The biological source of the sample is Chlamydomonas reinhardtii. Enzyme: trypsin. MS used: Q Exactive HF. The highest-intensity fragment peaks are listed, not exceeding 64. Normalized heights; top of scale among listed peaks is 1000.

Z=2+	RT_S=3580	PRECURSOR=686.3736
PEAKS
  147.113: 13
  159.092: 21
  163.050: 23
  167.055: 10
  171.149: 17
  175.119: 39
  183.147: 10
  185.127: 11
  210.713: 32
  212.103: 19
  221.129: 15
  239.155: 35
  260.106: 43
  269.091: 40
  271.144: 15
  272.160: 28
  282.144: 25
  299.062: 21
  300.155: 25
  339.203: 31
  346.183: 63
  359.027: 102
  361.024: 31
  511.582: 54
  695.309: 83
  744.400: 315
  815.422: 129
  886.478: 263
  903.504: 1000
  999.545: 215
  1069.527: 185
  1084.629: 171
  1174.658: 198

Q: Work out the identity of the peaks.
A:
- y1, 175.119
- y4, 346.183
- y8, 744.400
- y10, 886.478
- b3, 260.106

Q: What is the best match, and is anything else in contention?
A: MGAIIAAGILDGGGR (secure, 99%)

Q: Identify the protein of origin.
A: 26S proteasome non-ATPase regulatory subunit 1 homolog (CHLRE_17g727950v5, A0A2K3CQS9), residues 741 to 755.

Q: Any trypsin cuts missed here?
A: Zero missed sites.

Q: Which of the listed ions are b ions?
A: b3.